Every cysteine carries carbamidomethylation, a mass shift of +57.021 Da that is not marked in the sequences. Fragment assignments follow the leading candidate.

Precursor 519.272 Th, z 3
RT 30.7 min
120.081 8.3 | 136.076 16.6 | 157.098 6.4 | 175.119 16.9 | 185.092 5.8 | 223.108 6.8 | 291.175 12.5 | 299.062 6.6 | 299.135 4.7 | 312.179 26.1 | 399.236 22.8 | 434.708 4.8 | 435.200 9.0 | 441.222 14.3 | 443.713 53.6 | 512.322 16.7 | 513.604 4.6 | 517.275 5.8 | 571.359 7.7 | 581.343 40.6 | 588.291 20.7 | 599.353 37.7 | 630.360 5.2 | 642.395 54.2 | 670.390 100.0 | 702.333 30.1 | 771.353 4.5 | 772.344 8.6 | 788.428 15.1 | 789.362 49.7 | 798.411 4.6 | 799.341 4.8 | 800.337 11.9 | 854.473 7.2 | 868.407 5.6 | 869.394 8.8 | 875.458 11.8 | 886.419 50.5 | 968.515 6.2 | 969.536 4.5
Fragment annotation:
mz,ion
175.12,y1
312.18,y2
441.22,y3
588.29,y4
702.33,y5
789.36,y6
886.42,y7
443.71,y7^2
968.52,b9
771.35,y6-H2O
772.34,y6-NH3
868.41,y7-H2O
869.39,y7-NH3
434.71,y7-H2O^2
435.20,y7-NH3^2
157.10,internal PS-CO
185.09,internal PS
299.14,internal PSN
120.08,immonium F
Interpretation: (+42.01)-KIEISGPSNFEHR - fairly confident
Chemical formula: C68H106N20O22; Backbone bonds with an ion: 7 of 12; Source protein: Serine/threonine-protein kinase PAK 5 (PAK5, Q9P286); Residues: 8-20; Species: Homo sapiens; Measured neutral mass: 1554.794 Da

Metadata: Origin (species): Homo sapiens. Digestion protease: trypsin. The peptide ions were fragmented by HCD.